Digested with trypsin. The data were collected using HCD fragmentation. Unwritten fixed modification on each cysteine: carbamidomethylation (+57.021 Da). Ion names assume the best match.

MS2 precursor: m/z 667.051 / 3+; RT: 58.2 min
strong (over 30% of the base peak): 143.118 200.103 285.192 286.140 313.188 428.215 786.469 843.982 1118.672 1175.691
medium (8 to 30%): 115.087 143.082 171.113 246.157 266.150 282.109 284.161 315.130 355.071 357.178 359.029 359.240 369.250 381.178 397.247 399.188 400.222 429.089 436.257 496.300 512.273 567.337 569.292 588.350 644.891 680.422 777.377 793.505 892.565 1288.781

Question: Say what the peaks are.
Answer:
285.19,a4
786.47,y15^2
1175.69,y11
143.12,int(GI-CO)
200.10,b3
286.14,int(GID)
1118.67,y10
428.22,b5
843.98,y16^2
313.19,b4
567.34,y5
644.89,y12^2
1288.78,y12
496.30,y4
143.08,b2
680.42,y6
284.16,int(PSV)
793.51,y7
588.35,y11^2
171.11,int(GI)
266.15,int(PSV-H2O)
115.09,a2
357.18,int(AGID)
397.25,int(PSVI)
399.19,int(DPSV)
359.24,y3
400.22,a5
246.16,y2

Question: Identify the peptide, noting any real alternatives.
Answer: AAGIDPSVIGPQ(deam)VLLAHLAR (confidence 0.99)

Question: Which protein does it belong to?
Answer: Cytochrome P450 2U1 (CYP2U1, Q7Z449), residues 93 to 112.

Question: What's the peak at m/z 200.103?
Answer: The annotation at m/z 200.103 is b3, which stands for the first 3 residues (AAG), charge 1+.

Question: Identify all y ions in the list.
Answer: y2, y3, y4, y5, y6, y7, y10, y11, y12, y15 and y16.

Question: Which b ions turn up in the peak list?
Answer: b2, b3, b4 and b5.